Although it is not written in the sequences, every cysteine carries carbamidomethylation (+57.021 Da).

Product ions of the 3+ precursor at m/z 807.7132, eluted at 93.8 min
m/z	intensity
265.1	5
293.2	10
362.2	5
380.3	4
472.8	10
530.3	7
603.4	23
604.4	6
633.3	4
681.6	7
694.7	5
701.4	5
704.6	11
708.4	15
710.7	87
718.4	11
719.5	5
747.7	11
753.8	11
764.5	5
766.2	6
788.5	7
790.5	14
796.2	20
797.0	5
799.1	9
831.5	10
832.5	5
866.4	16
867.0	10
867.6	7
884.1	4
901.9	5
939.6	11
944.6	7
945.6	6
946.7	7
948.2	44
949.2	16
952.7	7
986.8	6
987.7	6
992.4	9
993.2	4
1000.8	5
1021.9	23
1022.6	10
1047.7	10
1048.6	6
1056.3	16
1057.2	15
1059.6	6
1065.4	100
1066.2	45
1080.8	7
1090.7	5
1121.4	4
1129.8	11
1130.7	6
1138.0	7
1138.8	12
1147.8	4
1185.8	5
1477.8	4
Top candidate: YESFYNSDKLDDILDQGRDK
Reliability: 99%
Mods: none
Precursor error: +1.9 ppm
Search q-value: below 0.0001
From protein: Tryptophan--tRNA ligase (trpS, P67592)
Protein positions: 288-307
Organism: Staphylococcus aureus
Neutral mass: 2420.118 Da
Stretches of unproven order: N6-S7, K9-D11, Q16-R18
Annotated peaks:
ion	m/z
y5	603.4
y6 +D	718.4
y7 +L	831.5
y8 +I	944.6
y9 +D	1059.6
y9++	530.3
y12++ +KLD	708.4
y13++ +D	766.2
y15++ +NS	866.4
y16++ +Y	948.2
y17++ +F	1021.9
y18++ +S	1065.4
y18+++	710.7
y19++ +E	1129.8
y19+++	753.8
b2 +YE	293.2
b3 +S	380.3
b12	1477.8
b13++ +I	796.2
b18++	1080.8
b19++ +D	1138.0
y6-NH3	701.4
y18-H2O++	1056.3
b3-H2O	362.2
a2	265.1
y8++ or y12+++	472.8
y5 13C	604.4
y6 13C	719.5
y7 13C	832.5

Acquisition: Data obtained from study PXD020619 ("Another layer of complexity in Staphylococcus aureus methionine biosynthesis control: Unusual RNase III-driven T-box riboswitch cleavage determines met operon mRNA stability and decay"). Derived from Staphylococcus aureus subsp. aureus str. Newman. The study examines how a T-box riboswitch and RNase III/RNase J-mediated RNA decay control the methionine biosynthesis operon metICFE-mdh in Staphylococcus aureus. For proteomics, bacteria grown in chemically defined medium without methionine were given methionine and sampled over time, both for label-free protein quantification and for protein half-life determination by a SILAC-style heavy/light arginine and lysine medium switch. Recorded for this sample: strain: Newman; material: cells; medium: chemically defined medium without methionine; treatment: methionine addition after methionine deprivation; dose: 10 mM methionine; time: 60 min after methionine addition; method: Orbitrap Elite, label-free. Proteolysis was carried out with trypsin. Fragmentation | CID. The fragment scans are low resolution (about ±0.5 m/z).